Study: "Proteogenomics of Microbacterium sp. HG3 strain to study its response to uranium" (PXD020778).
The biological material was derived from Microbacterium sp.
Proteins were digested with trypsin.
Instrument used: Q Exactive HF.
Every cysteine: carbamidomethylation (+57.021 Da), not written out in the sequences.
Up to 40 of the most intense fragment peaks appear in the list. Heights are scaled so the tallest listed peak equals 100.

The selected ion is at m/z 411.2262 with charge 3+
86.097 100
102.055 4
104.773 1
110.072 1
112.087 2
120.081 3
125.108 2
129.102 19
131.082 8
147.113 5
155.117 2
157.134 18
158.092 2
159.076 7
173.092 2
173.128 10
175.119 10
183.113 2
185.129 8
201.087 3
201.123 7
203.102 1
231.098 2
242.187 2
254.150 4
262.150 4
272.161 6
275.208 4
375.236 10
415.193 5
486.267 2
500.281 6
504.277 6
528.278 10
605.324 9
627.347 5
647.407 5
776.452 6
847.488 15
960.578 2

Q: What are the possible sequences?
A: EREIVTEISR - confident, 99%

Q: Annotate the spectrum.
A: 86.10 imm L/I; 102.06 a1; 112.09 imm R-NH3; 158.09 y1-NH3; 173.13 internal VT-CO; 175.12 y1; 183.11 internal VT-H2O; 201.12 internal VT; 203.10 internal TE-CO; 231.10 internal TE; 262.15 y2; 375.24 y3; 415.19 b3; 486.27 y4-H2O; 500.28 a4; 504.28 y4; 528.28 b4; 605.32 y5; 627.35 b5

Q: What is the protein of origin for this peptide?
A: Elongation factor Ts (tsf, A0A4Y3QPW3, Microbacterium testaceum), residues 206 to 215; number of other genes with the same peptide: 1.